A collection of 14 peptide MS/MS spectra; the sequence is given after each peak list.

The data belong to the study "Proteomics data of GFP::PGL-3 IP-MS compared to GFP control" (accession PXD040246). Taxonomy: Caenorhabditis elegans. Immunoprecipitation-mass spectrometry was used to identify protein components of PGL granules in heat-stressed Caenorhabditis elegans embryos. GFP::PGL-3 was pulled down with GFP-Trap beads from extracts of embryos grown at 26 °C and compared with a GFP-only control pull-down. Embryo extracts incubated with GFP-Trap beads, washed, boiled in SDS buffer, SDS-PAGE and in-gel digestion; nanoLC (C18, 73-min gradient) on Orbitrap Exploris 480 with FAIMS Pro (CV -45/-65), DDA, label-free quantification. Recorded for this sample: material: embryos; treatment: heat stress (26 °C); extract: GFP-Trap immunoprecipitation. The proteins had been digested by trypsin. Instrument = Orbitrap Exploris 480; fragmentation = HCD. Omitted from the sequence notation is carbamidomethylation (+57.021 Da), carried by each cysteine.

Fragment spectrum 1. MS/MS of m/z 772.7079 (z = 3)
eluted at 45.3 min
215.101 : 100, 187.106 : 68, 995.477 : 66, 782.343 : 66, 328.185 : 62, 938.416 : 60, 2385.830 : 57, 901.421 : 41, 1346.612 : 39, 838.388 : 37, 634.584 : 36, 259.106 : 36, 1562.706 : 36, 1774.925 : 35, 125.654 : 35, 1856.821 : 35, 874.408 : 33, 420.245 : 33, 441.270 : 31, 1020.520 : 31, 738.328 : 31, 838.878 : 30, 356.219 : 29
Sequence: DVIIEALSEGCDLHQSEATTK
P(correct): 0.90
Mods: only the fixed ones
Calculated monoisotopic mass: 2315.0951 Da
Intensity explained: 55%
Protein match: Nicotinic receptor-associated protein 4 (nra-4, H2KYE0)
Neutral mass: 2315.102 Da
Fragment ions: 187.106 (a2), 215.101 (b2), 328.185 (b3), 356.219 (IIE internal), 420.245 (y4), 441.270 (b4), 738.328 (y13++), 838.388 (y15++), 901.421 (y8), 938.416 (y17++), 1346.612 (y12), 1562.706 (y14)

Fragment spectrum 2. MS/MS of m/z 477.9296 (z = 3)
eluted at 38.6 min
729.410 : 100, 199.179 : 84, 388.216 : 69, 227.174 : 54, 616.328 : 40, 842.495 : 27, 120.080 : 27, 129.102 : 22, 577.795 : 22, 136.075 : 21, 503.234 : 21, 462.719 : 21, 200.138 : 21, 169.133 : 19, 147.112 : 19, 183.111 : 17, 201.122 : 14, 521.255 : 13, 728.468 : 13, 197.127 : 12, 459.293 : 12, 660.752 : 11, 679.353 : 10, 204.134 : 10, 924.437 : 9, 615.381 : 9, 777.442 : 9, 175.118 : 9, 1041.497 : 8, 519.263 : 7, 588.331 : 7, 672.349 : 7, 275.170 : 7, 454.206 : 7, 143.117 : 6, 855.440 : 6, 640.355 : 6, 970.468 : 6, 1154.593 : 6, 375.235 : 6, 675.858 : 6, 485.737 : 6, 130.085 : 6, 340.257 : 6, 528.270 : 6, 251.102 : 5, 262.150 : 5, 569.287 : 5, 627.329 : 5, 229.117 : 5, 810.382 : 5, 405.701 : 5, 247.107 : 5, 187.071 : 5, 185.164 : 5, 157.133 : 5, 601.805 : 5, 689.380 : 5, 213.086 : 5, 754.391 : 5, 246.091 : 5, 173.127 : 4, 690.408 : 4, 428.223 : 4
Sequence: DKTLVDATEALAGK
P(correct): 0.90
Mods: none
Calculated monoisotopic mass: 1430.7617 Da
Intensity explained: 10%
Protein match: protein-disulfide reductase (C32D5.8, Q65ZJ7)
Neutral mass: 1430.767 Da
Fragment ions: 129.102 (y1-H2O), 130.085 (y1-NH3), 147.112 (y1), 204.134 (y2), 275.170 (y3), 459.293 (y5), 588.331 (y6), 672.349 (b6), 689.380 (y7)

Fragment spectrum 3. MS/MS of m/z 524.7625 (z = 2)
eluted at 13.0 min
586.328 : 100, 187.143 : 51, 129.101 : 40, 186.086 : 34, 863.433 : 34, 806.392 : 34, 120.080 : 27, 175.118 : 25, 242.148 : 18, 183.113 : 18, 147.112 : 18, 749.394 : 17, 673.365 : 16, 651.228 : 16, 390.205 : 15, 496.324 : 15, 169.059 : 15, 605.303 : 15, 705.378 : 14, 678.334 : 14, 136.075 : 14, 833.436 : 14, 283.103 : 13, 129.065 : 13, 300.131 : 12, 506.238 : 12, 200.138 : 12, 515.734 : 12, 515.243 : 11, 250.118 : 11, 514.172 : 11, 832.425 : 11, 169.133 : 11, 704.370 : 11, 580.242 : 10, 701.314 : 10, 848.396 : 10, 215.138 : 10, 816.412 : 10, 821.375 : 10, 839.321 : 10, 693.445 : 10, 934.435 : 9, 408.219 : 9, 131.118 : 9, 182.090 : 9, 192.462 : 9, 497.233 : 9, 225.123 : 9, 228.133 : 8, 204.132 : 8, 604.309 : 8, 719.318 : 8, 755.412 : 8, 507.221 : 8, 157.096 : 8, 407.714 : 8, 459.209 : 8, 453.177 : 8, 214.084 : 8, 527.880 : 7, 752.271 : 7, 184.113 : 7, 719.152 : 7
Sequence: GQNYPVSQR
P(correct): 0.98
Mods: none
Calculated monoisotopic mass: 1047.5098 Da
Intensity explained: 29%
Protein match: Neuroglian (sax-7, Q53U87)
Neutral mass: 1047.510 Da
Fragment ions: 136.075 (immonium Y), 169.059 (b2-NH3), 175.118 (y1), 186.086 (b2), 283.103 (b3-NH3), 300.131 (b3), 390.205 (y3), 586.328 (y5), 749.394 (y6), 863.433 (y7)

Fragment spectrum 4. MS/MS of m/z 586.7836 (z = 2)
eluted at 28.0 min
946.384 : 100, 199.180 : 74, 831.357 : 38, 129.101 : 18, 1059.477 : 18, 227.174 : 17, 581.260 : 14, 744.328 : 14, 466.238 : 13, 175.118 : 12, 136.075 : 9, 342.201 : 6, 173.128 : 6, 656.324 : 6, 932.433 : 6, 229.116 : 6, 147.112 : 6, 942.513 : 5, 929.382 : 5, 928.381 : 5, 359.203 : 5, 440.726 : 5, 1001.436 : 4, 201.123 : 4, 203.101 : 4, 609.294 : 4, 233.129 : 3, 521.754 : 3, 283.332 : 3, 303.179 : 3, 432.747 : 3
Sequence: LLDSYDYQR
P(correct): 0.99
Mods: none
Calculated monoisotopic mass: 1171.5510 Da
Intensity explained: 81%
Protein match: Spectrin alpha chain (spc-1, Q21408)
Neutral mass: 1171.553 Da
Fragment ions: 136.075 (immonium Y), 175.118 (y1), 199.180 (a2), 201.123 (LD-CO internal), 227.174 (b2), 229.116 (LD internal), 303.179 (y2), 342.201 (b3), 466.238 (y3), 581.260 (y4), 744.328 (y5), 831.357 (y6), 928.381 (y7-H2O), 929.382 (y7-H2O isotope), 946.384 (y7), 1059.477 (y8)

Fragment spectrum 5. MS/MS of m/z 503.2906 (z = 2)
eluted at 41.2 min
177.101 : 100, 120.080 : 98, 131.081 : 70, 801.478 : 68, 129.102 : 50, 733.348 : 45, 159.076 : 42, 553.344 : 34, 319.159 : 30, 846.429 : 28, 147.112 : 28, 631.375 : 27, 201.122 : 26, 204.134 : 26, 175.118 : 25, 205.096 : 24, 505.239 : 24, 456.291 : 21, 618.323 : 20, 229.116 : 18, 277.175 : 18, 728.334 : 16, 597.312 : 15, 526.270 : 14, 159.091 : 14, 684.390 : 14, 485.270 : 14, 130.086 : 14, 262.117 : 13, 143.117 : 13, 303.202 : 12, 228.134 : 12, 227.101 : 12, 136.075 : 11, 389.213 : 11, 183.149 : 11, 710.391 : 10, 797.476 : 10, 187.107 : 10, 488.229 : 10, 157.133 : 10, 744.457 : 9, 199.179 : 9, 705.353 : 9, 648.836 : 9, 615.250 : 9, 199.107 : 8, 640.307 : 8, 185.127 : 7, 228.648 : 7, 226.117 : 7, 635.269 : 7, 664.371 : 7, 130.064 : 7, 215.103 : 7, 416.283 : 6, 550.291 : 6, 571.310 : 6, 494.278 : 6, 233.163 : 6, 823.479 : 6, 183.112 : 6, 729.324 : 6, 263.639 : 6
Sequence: GFGLNTIGVK
P(correct): 0.98
Mods: none
Calculated monoisotopic mass: 1004.5655 Da
Intensity explained: 37%
Protein match: SAM50-like protein gop-3 (gop-3, P46576)
Neutral mass: 1004.567 Da
Fragment ions: 120.080 (immonium F), 129.102 (y1-H2O), 130.086 (y1-NH3), 147.112 (y1), 177.101 (a2), 205.096 (b2), 262.117 (b3), 303.202 (y3), 416.283 (y4), 494.278 (precursor-H2O++), 631.375 (y6), 744.457 (y7), 801.478 (y8)

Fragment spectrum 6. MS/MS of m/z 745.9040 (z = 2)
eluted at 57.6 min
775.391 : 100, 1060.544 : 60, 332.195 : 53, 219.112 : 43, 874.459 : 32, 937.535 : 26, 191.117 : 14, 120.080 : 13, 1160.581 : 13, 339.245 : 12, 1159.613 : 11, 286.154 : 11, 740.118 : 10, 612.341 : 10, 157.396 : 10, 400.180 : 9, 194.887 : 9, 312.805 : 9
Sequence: AFLVWVPSDTSIR
P(correct): 0.90
Mods: none
Calculated monoisotopic mass: 1489.7929 Da
Intensity explained: 76%
Protein match: Cyclin-H (cyh-1, A0A7R9SUL6)
Neutral mass: 1489.793 Da
Fragment ions: 120.080 (immonium F), 191.117 (a2), 219.112 (b2), 286.154 (VW internal), 332.195 (b3), 775.391 (y7), 874.459 (y8), 1060.544 (y9), 1159.613 (y10)

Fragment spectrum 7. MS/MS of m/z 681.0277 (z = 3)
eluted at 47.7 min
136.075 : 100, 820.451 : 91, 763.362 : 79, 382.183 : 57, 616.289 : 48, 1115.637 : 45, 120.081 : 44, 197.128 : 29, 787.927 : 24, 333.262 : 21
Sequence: HHNINFYPVVPFTTINK
P(correct): 0.90
Mods: none
Calculated monoisotopic mass: 2040.0581 Da
Intensity explained: 92%
Protein match: Methylthioribose-1-phosphate isomerase (C01G10.9, Q93169)
Neutral mass: 2040.061 Da
Fragment ions: 120.081 (immonium F), 136.075 (immonium Y), 197.128 (PV internal), 382.183 (b6++), 616.289 (b5), 763.362 (b6), 820.451 (y7), 1115.637 (y10)

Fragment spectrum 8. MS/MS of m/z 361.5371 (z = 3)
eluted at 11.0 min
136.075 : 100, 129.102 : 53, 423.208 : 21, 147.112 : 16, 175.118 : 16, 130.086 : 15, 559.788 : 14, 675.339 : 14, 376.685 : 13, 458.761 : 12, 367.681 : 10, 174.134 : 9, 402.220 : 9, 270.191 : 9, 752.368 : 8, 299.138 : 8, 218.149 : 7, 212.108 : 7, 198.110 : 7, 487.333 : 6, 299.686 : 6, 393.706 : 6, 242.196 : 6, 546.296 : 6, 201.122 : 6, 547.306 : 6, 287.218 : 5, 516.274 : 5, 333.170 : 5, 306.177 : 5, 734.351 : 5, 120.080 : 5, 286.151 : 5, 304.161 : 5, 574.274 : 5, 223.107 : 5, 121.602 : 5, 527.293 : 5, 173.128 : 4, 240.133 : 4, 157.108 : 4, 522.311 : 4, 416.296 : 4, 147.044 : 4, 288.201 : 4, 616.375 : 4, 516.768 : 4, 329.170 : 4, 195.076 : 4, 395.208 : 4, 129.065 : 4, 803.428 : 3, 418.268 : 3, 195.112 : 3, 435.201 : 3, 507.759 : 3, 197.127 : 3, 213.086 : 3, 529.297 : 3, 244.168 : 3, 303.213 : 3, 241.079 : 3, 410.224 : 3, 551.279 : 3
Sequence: REHLESIAK
P(correct): 0.99
Mods: none
Calculated monoisotopic mass: 1081.5880 Da
Intensity explained: 34%
Protein match: Small ribosomal subunit protein mS25 (mrps-25, Q9N361)
Neutral mass: 1081.589 Da
Fragment ions: 129.102 (y1-H2O), 130.086 (y1-NH3), 147.112 (y1), 201.122 (y2-NH3), 212.108 (b3++), 218.149 (y2), 286.151 (b2), 333.170 (b5++), 367.681 (b6-H2O++), 376.685 (b6++), 418.268 (y4), 423.208 (b3), 529.297 (y5-H2O), 547.306 (y5), 734.351 (b6-H2O), 752.368 (b6)

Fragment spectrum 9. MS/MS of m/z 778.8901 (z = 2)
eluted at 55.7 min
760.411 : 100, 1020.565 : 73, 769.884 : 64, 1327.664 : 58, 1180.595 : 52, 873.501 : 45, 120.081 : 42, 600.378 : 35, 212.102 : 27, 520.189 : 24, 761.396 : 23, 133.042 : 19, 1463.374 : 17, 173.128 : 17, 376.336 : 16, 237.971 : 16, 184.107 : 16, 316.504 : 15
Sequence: QTFCFICAQILR
P(correct): 0.99
Mods: only the fixed ones
Calculated monoisotopic mass: 1555.7639 Da
Intensity explained: 82%
Protein match: Serine/threonine-protein phosphatase 4 regulatory subunit 1 (ppfr-1, G5ECH5)
Neutral mass: 1555.766 Da
Fragment ions: 120.081 (immonium F), 133.042 (immonium C(cam)), 212.102 (b2-H2O), 520.189 (b4-NH3), 600.378 (y5), 760.411 (y6), 769.884 (precursor-H2O++), 873.501 (y7), 1020.565 (y8), 1180.595 (y9), 1327.664 (y10)

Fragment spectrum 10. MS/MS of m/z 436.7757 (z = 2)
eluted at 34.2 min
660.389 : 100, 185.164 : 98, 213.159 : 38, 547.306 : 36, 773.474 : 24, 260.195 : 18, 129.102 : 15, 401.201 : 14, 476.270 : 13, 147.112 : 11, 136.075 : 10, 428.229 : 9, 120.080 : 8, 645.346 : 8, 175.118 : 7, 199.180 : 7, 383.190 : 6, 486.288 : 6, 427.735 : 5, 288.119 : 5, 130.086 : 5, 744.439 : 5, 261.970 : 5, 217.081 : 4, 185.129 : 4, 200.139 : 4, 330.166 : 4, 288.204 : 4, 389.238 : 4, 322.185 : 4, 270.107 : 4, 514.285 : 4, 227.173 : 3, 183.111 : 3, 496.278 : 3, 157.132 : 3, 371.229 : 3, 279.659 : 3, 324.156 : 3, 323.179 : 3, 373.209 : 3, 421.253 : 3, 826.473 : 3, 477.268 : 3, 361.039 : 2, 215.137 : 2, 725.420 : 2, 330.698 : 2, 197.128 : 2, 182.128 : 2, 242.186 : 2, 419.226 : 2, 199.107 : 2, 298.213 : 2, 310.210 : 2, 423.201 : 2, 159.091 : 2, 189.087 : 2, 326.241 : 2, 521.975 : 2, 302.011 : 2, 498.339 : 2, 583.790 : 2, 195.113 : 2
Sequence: VLLASELK
P(correct): 0.99
Mods: none
Calculated monoisotopic mass: 871.5379 Da
Intensity explained: 76%
Protein match: Conserved oligomeric Golgi complex subunit 8 (cogc-8, O44502)
Neutral mass: 871.537 Da
Fragment ions: 129.102 (y1-H2O), 130.086 (y1-NH3), 147.112 (y1), 157.132 (LA-CO internal), 185.129 (LA internal), 185.164 (a2), 189.087 (SE-CO internal), 199.180 (LL-CO internal), 213.159 (b2), 217.081 (SE internal), 227.173 (LL internal), 242.186 (y2-H2O), 260.195 (y2), 270.107 (ASE-H2O internal), 288.119 (ASE internal), 298.213 (LLA internal), 322.185 (y6-NH3++), 326.241 (b3), 330.166 (SEL internal), 330.698 (y6++), 371.229 (y3-H2O), 389.238 (y3), 401.201 (LASE internal), 476.270 (y4), 547.306 (y5), 660.389 (y6), 773.474 (y7)

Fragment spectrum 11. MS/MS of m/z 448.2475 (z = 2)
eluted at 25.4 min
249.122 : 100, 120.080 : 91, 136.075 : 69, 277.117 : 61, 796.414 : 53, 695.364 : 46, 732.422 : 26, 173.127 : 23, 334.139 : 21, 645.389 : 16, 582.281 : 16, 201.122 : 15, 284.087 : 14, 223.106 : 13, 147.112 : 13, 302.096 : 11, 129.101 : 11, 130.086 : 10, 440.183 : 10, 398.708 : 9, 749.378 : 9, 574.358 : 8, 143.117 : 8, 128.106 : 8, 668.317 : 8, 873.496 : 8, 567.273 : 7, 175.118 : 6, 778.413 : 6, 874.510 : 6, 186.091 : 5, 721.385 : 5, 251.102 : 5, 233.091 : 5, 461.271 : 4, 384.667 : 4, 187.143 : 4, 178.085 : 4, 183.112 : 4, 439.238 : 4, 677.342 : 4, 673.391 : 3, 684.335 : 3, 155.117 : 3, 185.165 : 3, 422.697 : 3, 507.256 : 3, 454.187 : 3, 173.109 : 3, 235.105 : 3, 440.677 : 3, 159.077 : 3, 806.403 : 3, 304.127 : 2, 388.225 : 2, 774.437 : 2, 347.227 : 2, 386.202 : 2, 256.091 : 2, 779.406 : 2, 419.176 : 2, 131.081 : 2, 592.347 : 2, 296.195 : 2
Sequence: YSALNSLK
P(correct): 0.99
Mods: none
Calculated monoisotopic mass: 894.4811 Da
Intensity explained: 25%
Protein match: Uncharacterized protein C06E1.9 (C06E1.9, P34304)
Neutral mass: 894.480 Da
Fragment ions: 129.101 (y1-H2O), 130.086 (y1-NH3), 136.075 (immonium Y), 147.112 (y1), 223.106 (a2), 233.091 (b2-H2O), 251.102 (b2), 304.127 (b3-H2O), 347.227 (y3), 386.202 (SALN internal), 439.238 (precursor-H2O++), 461.271 (y4), 574.358 (y5), 645.389 (y6), 721.385 (a7), 732.422 (y7), 749.378 (b7)

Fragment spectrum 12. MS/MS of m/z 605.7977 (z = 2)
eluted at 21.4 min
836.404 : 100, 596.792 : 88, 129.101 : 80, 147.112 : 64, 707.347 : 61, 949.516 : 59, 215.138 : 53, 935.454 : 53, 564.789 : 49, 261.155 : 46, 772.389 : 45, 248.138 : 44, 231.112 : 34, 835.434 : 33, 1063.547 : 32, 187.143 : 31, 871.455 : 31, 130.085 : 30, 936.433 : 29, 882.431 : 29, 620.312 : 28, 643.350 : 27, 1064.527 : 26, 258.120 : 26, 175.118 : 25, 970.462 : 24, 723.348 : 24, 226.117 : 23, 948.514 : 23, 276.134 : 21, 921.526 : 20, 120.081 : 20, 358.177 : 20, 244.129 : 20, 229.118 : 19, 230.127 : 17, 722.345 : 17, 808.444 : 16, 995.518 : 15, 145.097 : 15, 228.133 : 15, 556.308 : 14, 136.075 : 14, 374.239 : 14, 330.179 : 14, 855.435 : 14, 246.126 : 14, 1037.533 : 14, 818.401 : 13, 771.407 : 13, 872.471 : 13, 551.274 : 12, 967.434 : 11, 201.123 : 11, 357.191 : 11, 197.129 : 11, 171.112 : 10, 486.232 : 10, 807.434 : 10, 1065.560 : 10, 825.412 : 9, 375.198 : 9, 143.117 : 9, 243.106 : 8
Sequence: QFVESGAM[Oxidation]AVR
P(correct): 0.99
Mods: oxidation on M8
Calculated monoisotopic mass: 1209.5812 Da
Intensity explained: 38%
Protein match: T-complex protein 1 subunit alpha (cct-1, P41988)
Neutral mass: 1209.581 Da
Fragment ions: 120.081 (immonium F), 175.118 (y1), 248.138 (a2), 258.120 (b2-H2O), 276.134 (b2), 357.191 (b3-H2O), 358.177 (b3-NH3), 375.198 (b3), 486.232 (b4-H2O), 596.792 (precursor-H2O++), 620.312 (y6), 643.350 (y7-CH4SO), 707.347 (y7), 772.389 (y8-CH4SO), 836.404 (y8), 871.455 (y9-CH4SO), 935.454 (y9), 1064.527 (y10-H2O)

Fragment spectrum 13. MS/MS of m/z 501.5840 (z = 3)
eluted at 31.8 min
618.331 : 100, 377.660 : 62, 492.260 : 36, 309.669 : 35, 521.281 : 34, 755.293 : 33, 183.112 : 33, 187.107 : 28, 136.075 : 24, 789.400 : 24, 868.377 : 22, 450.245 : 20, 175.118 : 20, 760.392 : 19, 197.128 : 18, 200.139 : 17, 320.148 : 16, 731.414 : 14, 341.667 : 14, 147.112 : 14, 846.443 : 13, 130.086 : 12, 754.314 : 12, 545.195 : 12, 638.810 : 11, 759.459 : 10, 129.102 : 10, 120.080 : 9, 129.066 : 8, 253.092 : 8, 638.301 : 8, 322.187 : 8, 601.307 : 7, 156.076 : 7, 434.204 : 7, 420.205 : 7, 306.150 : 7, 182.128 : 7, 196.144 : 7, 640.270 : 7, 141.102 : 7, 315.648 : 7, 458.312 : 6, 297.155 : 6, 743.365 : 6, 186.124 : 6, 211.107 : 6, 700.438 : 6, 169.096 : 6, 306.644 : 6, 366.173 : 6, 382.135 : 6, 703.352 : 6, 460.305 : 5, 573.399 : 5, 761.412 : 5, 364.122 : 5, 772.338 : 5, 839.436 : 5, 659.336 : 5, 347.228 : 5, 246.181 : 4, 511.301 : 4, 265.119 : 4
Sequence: QVYEHDLPAQFR
P(correct): 0.99
Mods: none
Calculated monoisotopic mass: 1501.7314 Da
Intensity explained: 63%
Protein match: Arf-GAP domain-containing protein (smap-1, O18181)
Neutral mass: 1501.730 Da
Fragment ions: 120.080 (immonium F), 136.075 (immonium Y), 141.102 (PA-CO internal), 169.096 (PA internal), 175.118 (y1), 200.139 (a2), 211.107 (b2-NH3), 253.092 (HD internal), 297.155 (PAQ internal), 309.669 (y5++), 320.148 (b5-H2O++), 322.187 (y2), 364.122 (EHD-H2O internal), 366.173 (HDL internal), 377.660 (b6-H2O++), 382.135 (EHD internal), 434.204 (b7-H2O++), 450.245 (y3), 492.260 (y8++), 521.281 (y4), 545.195 (YEHD internal), 601.307 (y5-NH3), 618.331 (y5), 638.301 (y10++), 640.270 (b5-NH3), 731.414 (y6), 754.314 (b6-H2O), 755.293 (b6-NH3), 846.443 (y7), 868.377 (b7-NH3)

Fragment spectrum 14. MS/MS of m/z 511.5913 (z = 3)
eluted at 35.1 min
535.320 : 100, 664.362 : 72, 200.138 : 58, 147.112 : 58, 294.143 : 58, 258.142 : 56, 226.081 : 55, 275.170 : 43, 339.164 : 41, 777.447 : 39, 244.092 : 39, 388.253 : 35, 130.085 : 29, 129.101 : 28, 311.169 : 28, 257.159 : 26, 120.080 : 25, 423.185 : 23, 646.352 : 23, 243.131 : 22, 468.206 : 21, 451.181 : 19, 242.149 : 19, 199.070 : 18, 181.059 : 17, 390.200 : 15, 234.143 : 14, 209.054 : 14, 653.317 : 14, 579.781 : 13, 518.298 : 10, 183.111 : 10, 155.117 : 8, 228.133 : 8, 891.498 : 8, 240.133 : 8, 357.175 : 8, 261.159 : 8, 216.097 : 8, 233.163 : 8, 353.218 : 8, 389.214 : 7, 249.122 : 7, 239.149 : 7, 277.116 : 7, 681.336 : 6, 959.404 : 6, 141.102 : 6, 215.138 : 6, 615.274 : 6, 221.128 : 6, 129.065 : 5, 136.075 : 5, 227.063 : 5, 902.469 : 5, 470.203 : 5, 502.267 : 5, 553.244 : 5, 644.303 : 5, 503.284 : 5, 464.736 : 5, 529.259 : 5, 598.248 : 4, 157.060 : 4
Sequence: NIFTEDHSELISK
P(correct): 0.99
Mods: none
Calculated monoisotopic mass: 1531.7518 Da
Intensity explained: 21%
Protein match: Cell death protein 4 (ced-4, P30429)
Neutral mass: 1531.752 Da
Fragment ions: 120.080 (immonium F), 129.101 (y1-H2O), 130.085 (y1-NH3), 147.112 (y1), 200.138 (a2), 228.133 (b2), 234.143 (y2), 464.736 (y8++), 529.259 (y9++), 579.781 (y10++), 653.317 (y11++)